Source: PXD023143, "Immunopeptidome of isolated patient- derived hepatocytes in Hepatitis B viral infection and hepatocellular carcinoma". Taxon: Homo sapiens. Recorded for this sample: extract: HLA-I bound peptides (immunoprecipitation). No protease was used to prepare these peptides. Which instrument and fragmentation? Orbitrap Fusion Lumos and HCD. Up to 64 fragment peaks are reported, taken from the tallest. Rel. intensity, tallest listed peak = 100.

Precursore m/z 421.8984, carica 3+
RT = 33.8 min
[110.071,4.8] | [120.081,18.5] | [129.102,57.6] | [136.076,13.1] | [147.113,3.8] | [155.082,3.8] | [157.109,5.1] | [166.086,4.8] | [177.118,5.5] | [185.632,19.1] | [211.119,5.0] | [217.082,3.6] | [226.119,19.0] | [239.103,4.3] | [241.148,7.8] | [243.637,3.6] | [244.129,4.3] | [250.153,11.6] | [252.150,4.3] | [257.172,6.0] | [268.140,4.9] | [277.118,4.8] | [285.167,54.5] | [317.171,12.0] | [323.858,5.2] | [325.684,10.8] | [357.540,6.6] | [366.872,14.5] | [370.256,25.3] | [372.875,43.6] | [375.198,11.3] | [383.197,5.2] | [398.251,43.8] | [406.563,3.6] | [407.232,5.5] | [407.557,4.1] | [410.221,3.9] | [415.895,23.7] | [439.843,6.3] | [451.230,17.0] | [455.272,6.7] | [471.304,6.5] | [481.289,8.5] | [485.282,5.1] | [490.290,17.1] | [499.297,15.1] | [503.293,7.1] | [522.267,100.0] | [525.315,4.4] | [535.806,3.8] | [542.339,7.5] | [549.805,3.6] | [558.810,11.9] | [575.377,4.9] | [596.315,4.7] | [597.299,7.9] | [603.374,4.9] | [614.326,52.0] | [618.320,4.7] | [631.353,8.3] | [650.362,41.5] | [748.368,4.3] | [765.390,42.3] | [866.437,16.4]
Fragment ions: 166.086 is y1 +F; 451.230 is y3 +RE; 226.119 is y3++; 522.267 is y4 +A; 650.362 is y5 +K; 325.684 is y5++; 765.390 is y6 +D; 383.197 is y6++; 866.437 is y7 +T; 285.167 is b2 +RQ; 398.251 is b3 +I; 499.297 is b4 +T; 250.153 is b4++; 614.326 is b5 +D; 407.232 is b7++ +KA; 485.282 is b8++ +R; 549.805 is b9++ +E; 277.118 is y2-H2O; 317.171 is y5-NH3++; 748.368 is y6-NH3; 268.140 is b2-NH3; 481.289 is b4-H2O; 241.148 is b4-H2O++; 596.315 is b5-H2O; 597.299 is b5-NH3; 257.172 is a2; 370.256 is a3; 471.304 is a4; 415.895 is precursor-H2O+++; 217.082 is internal-TD; 244.129 is internal-DK; 120.081 is imm. F
Possible identities:
1) RQITDKAREF (99%)
Mods: none
Formula: C54H90N18O17
Precursor error: +0.2 ppm
Matched intensity: 66%
Cleavages seen: 8 of 9
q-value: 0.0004
From protein: Splicing factor 3B subunit 1 (SF3B1, O75533)
Residues: 517-526
Precursor neutral mass: 1262.673 Da